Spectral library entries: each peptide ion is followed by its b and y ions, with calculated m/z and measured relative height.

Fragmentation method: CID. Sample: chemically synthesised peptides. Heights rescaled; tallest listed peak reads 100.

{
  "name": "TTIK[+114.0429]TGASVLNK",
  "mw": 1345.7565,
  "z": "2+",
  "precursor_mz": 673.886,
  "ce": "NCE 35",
  "peak_mz": [203.103, 261.156, 316.187, 374.240, 473.308, 516.296, 543.811, 558.325, 560.340, 572.838, 600.833, 623.362, 631.377, 659.372, 688.399, 716.394, 787.431, 789.446, 874.463, 973.531, 1031.584, 1086.615, 1144.668, 1200.658],
  "rel_int": [2, 14, 2, 17, 10, 34, 4, 29, 34, 100, 2, 8, 13, 19, 47, 4, 11, 96, 6, 14, 35, 15, 7, 9],
  "label": ["b2+", "y2+", "b3+", "y3+", "y4+", "y9++", "b10++", "b4+", "y5+", "y10++", "b11++", "y11++", "y6+", "b5+", "y7+", "b6+", "b7+", "y8+", "b8+", "b9+", "y9+", "b10+", "y10+", "b11+"]
}

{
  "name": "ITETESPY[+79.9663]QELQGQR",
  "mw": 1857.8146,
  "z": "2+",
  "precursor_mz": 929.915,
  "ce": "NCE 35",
  "peak_mz": [344.182, 360.199, 445.229, 488.258, 574.272, 599.766, 601.342, 643.282, 661.304, 730.384, 758.357, 822.849, 858.443, 873.373, 1001.386, 1101.472, 1129.445, 1198.525, 1258.488, 1285.557, 1371.572, 1414.600, 1499.630, 1515.648, 1684.710],
  "rel_int": [2, 15, 3, 16, 9, 11, 13, 22, 7, 8, 10, 9, 8, 4, 3, 3, 3, 100, 6, 90, 7, 5, 13, 6, 6],
  "label": ["b3+", "y3+", "b4+", "y4+", "b5+", "y9++", "y5+", "y10++", "b6+", "y6+", "b7+", "y13++", "y7+", "y14++", "b8+", "y8+", "b9+", "y9+", "b10+", "y10+", "b11+", "y11+", "b12+", "y12+", "b14+"]
}

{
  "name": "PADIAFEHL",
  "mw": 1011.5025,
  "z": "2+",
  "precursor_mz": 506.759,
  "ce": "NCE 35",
  "peak_mz": [169.097, 269.161, 284.124, 397.208, 398.203, 422.714, 441.211, 468.245, 545.272, 615.314, 616.309, 729.393, 744.356, 844.420, 881.415, 915.457],
  "rel_int": [13, 20, 52, 33, 17, 2, 85, 23, 44, 10, 94, 32, 14, 100, 7, 30],
  "label": ["b2+", "y2+", "b3+", "b4+", "y3+", "y7++", "b8++", "b5+", "y4+", "b6+", "y5+", "y6+", "b7+", "y7+", "b8+", "y8+"]
}

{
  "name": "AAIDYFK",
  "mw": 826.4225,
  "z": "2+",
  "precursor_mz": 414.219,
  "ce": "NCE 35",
  "peak_mz": [143.081, 147.113, 256.166, 294.181, 343.181, 371.193, 378.700, 457.245, 572.271, 681.324, 685.356, 756.393],
  "rel_int": [17, 1, 6, 2, 21, 2, 2, 4, 28, 2, 100, 5],
  "label": ["b2+", "y1+", "b3+", "y2+", "y5++", "b4+", "y6++", "y3+", "y4+", "b6+", "y5+", "y6+"]
}

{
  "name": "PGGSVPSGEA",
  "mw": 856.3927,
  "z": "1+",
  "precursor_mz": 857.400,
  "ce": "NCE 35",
  "peak_mz": [299.135, 398.203, 460.204, 495.256, 559.272, 582.288, 639.310, 703.326, 760.347, 768.352],
  "rel_int": [2, 7, 100, 1, 5, 4, 3, 2, 2, 22],
  "label": ["b4+", "b5+", "y5+", "b6+", "y6+", "b7+", "b8+", "y8+", "y9+", "b9+"]
}

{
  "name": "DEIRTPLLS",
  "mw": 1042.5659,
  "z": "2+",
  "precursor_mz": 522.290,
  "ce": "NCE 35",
  "peak_mz": [219.134, 245.077, 358.161, 413.227, 429.271, 469.769, 514.262, 530.318, 615.310, 686.420, 799.504, 825.446, 938.531],
  "rel_int": [6, 5, 2, 4, 5, 100, 14, 3, 6, 6, 6, 27, 6],
  "label": ["y2+", "b2+", "b3+", "b7++", "y4+", "b8++", "b4+", "y5+", "b5+", "y6+", "y7+", "b7+", "b8+"]
}

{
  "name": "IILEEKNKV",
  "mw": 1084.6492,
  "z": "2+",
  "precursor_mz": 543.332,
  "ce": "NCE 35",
  "peak_mz": [227.175, 246.181, 340.259, 360.224, 373.706, 420.745, 430.248, 469.302, 484.792, 486.790, 488.319, 598.345, 617.362, 726.440, 746.404, 840.483, 859.488, 968.578, 972.572],
  "rel_int": [41, 3, 8, 7, 6, 4, 85, 7, 36, 32, 13, 4, 21, 5, 32, 8, 100, 3, 2],
  "label": ["b2+", "y2+", "b3+", "y3+", "y6++", "b7++", "y7++", "b4+", "b8++", "y8++", "y4+", "b5+", "y5+", "b6+", "y6+", "b7+", "y7+", "b8+", "y8+"]
}

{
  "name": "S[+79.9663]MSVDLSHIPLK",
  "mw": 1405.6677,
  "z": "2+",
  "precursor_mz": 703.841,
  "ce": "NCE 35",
  "peak_mz": [260.197, 299.046, 347.716, 357.250, 386.078, 404.258, 461.771, 469.178, 470.334, 485.147, 511.306, 525.720, 554.822, 574.246, 600.174, 607.393, 620.342, 630.788, 694.425, 713.258, 807.509, 922.536, 937.349, 1021.604, 1050.433, 1108.636, 1147.485, 1260.569],
  "rel_int": [3, 8, 1, 100, 4, 1, 4, 2, 30, 4, 7, 4, 79, 5, 16, 15, 54, 4, 72, 2, 28, 47, 9, 18, 56, 8, 1, 8],
  "label": ["y2+", "b2+", "y6++", "y3+", "b3+", "y7++", "y8++", "b8++", "y4+", "b4+", "y9++", "b9++", "y10++", "b10++", "b5+", "y5+", "y11++", "b11++", "y6+", "b6+", "y7+", "y8+", "b8+", "y9+", "b9+", "y10+", "b10+", "b11+"]
}

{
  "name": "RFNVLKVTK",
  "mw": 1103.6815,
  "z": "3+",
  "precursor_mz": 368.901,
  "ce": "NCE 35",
  "peak_mz": [147.113, 238.166, 248.160, 259.148, 294.708, 304.177, 315.690, 344.242, 347.229, 401.263, 418.220, 429.271, 475.324, 479.795, 517.288, 588.408, 630.372, 758.467],
  "rel_int": [21, 6, 12, 2, 15, 6, 4, 12, 44, 4, 73, 27, 67, 17, 100, 23, 38, 6],
  "label": ["y1+", "y4++", "y2+", "b4++", "y5++", "b2+", "b5++", "y6++", "y3+", "y7++", "b3+", "b7++", "y4+", "b8++", "b4+", "y5+", "b5+", "b6+"]
}

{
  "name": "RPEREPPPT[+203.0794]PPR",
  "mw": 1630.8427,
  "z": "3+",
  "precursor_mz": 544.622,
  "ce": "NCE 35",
  "peak_mz": [175.119, 254.161, 270.156, 334.677, 369.224, 383.204, 385.706, 431.730, 434.232, 480.257, 482.759, 539.305, 625.330, 632.320, 668.347, 680.846, 689.852, 729.373, 738.378, 770.404, 867.457, 964.510, 1093.552],
  "rel_int": [1, 12, 34, 100, 4, 15, 2, 5, 4, 4, 21, 58, 20, 2, 3, 1, 30, 3, 53, 4, 4, 61, 3],
  "label": ["y1+", "b2+", "b4++", "b5++", "y3+", "b3+", "y5++", "b7++", "y6++", "b8++", "y7++", "b4+", "y9++", "b9++", "b5+", "b10++", "y10++", "b11++", "y11++", "y5+", "y6+", "y7+", "y8+"]
}